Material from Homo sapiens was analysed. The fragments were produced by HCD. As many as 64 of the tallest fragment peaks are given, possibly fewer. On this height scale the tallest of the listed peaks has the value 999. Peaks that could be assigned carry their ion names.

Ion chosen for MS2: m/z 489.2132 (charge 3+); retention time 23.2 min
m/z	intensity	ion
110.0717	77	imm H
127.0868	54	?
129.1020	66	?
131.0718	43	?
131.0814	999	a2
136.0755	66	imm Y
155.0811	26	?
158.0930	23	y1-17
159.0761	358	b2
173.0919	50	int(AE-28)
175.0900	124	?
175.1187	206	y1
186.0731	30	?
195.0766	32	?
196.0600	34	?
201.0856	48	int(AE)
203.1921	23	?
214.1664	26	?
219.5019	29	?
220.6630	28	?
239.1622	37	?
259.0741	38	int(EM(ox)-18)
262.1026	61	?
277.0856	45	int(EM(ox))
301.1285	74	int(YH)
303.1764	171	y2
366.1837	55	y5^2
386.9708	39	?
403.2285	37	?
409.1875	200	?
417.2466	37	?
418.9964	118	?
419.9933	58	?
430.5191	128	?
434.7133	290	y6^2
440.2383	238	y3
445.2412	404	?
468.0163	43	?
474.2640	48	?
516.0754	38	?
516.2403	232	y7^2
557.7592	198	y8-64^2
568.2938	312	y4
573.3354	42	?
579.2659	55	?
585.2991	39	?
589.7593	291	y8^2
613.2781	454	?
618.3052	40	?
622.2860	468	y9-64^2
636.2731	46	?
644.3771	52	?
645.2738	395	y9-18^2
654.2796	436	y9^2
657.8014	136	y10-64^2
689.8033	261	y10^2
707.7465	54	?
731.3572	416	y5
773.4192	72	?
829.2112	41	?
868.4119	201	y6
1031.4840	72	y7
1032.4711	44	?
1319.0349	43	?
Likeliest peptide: SAEM(ox)YHYQHQR (confidence 0.99)
Mods: oxidation on M4
Monoisotopic mass: 1464.6204 Da
Precursor mass error: -1.8 ppm
Share of listed intensity explained: 69%
Bond coverage: 10 of 10
Protein: Neural proliferation differentiation and control protein 1 (NPDC1, Q9NQX5)
Residues: 245-255
Taxon: Homo sapiens
Observed mass: 1464.618 Da
Residues whose order the peaks leave open: none